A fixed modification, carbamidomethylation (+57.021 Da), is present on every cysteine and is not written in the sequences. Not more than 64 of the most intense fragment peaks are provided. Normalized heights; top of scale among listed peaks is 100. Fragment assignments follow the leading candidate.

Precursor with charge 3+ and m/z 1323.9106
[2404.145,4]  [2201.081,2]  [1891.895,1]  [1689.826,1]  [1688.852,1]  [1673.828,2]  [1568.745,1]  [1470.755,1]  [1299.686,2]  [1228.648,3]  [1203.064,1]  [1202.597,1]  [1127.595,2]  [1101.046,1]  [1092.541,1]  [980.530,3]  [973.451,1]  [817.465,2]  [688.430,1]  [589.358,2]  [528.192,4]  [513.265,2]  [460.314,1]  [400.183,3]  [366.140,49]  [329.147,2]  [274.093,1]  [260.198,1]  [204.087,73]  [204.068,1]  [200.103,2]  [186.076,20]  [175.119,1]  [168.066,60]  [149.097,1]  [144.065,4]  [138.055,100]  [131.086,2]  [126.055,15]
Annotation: {"ox HexNAc fragment": 138.055, "ox HexNAc": 204.087, "ox HexNAc-2H2O": 168.066, "ox HexHexNAc": 366.140, "ox HexNAc-H2O": 186.076, "ox HexNAc fragment": 144.065, "Y1": 2404.145, "ox Hex2HexNAc": 528.192, "y(10)": 1228.648, "y(8)": 980.530, "b(4)": 400.183, "Y0": 2201.081, "y(11)": 1299.686, "y(9)": 1127.595, "y(5)": 589.358, "b(5)": 513.265, "y(7)": 817.465, "b(3)": 329.147, "b(2)": 200.103, "y(6)": 688.430, "Y0 2+": 1101.046, "Y1 2+": 1202.597, "y(2)": 260.198, "y(13)": 1470.755, "b(10)": 973.451, "y(4)": 460.314}
Possible sequences:
1) AQEALSMGNATFYEVESILK plus an N-glycan near 1769 Da; its composition is open (90%)
Measured neutral mass: 3968.710 Da

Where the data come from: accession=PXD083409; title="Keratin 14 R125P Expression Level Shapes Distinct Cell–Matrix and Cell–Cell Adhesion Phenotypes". Species: Homo sapiens. Experimental condition: material: integrin adhesion complexes from keratinocytes; time: 72 h culture; extract: DTBP-crosslinked integrin adhesion complex isolation, in-gel trypsin digestion. Proteolytic enzyme: trypsin. Acquisition instrument: Q Exactive HF.